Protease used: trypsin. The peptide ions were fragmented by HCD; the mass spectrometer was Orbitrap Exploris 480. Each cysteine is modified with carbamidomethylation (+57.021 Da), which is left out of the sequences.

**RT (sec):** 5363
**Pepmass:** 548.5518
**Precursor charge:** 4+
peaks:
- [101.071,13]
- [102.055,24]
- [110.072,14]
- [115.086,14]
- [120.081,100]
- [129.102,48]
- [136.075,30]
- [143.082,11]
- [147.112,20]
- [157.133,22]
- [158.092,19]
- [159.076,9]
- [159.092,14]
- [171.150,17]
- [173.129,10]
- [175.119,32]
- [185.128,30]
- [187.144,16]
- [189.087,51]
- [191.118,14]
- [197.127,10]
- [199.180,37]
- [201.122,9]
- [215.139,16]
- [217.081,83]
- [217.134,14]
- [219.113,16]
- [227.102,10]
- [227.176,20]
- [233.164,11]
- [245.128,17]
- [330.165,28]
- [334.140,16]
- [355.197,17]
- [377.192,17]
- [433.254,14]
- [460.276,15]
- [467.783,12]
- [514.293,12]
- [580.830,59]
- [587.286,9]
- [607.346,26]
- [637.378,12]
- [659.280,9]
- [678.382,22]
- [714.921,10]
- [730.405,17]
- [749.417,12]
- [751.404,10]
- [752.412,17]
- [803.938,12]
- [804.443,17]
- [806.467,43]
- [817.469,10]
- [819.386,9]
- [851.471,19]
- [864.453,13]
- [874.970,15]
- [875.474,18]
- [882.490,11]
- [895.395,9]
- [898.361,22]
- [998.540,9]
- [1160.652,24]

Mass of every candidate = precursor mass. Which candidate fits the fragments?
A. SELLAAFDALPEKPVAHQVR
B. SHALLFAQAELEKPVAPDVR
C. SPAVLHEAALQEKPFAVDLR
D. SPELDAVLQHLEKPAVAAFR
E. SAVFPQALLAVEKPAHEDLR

Answer: A

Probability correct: 0.99
Peak identities:
101.071: imm Q
102.055: imm E
110.072: imm H
115.086: internal-AA-CO
120.081: imm F
143.082: internal-AA
157.133: internal-LA-CO
158.092: y1-NH3
175.119: y1
185.128: internal-LA
189.087: a2
191.118: internal-AF-CO
197.127: internal-PV
199.180: internal-LL-CO
217.081: b2
219.113: internal-AF
227.102: internal-PE
227.176: internal-LL
330.165: b3
334.140: internal-AFD
355.197: internal-PEK
467.783: y8++
514.293: b5
580.830: y10++
637.378: y11++
730.405: y13++
803.938: y14++
804.443: y14++ 13C
806.467: y7
874.970: y16++
875.474: y16++ 13C
1160.652: y10